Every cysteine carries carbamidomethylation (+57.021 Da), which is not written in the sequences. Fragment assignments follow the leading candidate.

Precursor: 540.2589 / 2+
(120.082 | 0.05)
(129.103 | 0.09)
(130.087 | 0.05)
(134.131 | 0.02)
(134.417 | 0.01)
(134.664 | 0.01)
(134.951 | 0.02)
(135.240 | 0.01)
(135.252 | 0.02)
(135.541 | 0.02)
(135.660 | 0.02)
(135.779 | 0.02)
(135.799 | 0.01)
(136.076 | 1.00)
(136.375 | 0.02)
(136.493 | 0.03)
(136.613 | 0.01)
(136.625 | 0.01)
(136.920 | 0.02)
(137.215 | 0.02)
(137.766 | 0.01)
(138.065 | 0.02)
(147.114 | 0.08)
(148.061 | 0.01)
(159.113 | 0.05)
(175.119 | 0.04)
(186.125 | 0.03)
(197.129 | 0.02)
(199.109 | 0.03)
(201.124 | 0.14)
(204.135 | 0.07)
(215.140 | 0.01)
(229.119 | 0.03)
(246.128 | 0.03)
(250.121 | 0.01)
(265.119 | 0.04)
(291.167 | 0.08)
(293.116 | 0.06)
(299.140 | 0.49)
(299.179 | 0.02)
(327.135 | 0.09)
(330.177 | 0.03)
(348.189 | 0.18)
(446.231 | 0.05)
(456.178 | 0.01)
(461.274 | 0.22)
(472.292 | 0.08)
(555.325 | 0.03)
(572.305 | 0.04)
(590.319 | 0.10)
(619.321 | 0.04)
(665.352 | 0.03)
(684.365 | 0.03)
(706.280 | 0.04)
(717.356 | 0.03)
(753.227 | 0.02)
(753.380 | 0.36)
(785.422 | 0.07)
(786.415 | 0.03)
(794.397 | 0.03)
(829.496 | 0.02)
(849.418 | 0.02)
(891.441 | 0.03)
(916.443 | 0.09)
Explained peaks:
m/z 147.114: y1 +K
m/z 204.135: y2 +G
m/z 291.167: y3 +S
m/z 348.189: y4 +G
m/z 461.274: y5 +I
m/z 590.319: y6 +E
m/z 753.380: y7 +Y
m/z 916.443: y8 +Y
m/z 327.135: b2 +YY
m/z 129.103: y1-H2O
m/z 130.087: y1-NH3
m/z 186.125: y2-H2O
m/z 330.177: y4-H2O
m/z 572.305: y6-H2O
m/z 299.140: a2
m/z 265.119: internal-YE-CO
m/z 293.116: internal-YE
m/z 456.178: internal-YYE
m/z 136.076: imm. Y
Sequence: YYYEIGSGK (very high, 99%)
Elemental formula: C51H70N10O16; Error: +5.7 ppm; Bonds covered: 8 of 8; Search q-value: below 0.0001

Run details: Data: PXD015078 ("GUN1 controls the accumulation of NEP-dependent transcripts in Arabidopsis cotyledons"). Organism of origin: Arabidopsis thaliana. Sample conditions: strain: Col-0; genotype: wild type; material: seedlings (cotyledons); treatment: lincomycin; time: 6 days after sowing; extract: soluble protein fraction. Protein cleavage by trypsin. MS/MS acquired on Q Exactive.